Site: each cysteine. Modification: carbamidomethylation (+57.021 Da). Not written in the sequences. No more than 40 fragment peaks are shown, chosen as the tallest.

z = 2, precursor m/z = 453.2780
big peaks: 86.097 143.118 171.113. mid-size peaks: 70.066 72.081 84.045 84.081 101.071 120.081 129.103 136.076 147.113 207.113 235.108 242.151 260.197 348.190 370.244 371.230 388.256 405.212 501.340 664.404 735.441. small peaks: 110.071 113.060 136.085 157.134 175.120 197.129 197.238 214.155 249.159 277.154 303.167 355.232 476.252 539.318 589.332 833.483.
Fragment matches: 147.11 = y1, 260.20 = y2, 388.26 = y3, 501.34 = y4, 664.40 = y5, 735.44 = y6, 171.11 = b2, 242.15 = b3, 405.21 = b4, 129.10 = y1-H2O, 370.24 = y3-H2O, 371.23 = y3-NH3, 143.12 = a2, 214.16 = a3, 207.11 = internal-AY-CO, 235.11 = internal-AY, 249.16 = internal-YI-CO, 277.15 = internal-YI, 348.19 = internal-LAY, 355.23 = internal-IQL, 476.25 = internal-AYIQ, 84.05 = Q-NH3 immonium, 84.08 = K-NH3 immonium, 86.10 = L/I immonium, 101.07 = Q immonium, 136.08 = Y immonium
Potential peptides: {"GLAYIQLK": "99%"}
Mods: none
Chemical formula: C43H72N10O11
Calculated mass: 904.5382 Da
Backbone bonds with an ion: 6 of 7
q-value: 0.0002
From protein: Aspartate--tRNA ligase (aspS, B0MCR3)
Protein's organism: Anaerostipes caccae
Neutral mass: 904.541 Da
Stretches of unproven order: G1-L2

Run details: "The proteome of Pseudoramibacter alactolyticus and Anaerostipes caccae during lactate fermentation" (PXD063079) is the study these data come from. Organisms in this study: Anaerostipes caccae and Pseudoramibacter alactolyticus. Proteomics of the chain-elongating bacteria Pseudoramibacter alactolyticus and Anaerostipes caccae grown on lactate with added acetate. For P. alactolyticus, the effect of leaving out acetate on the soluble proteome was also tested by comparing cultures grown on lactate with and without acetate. Sample details: material: cells; time: mid-exponential phase. Protease used: trypsin. Run on Q Exactive, fragmented with HCD.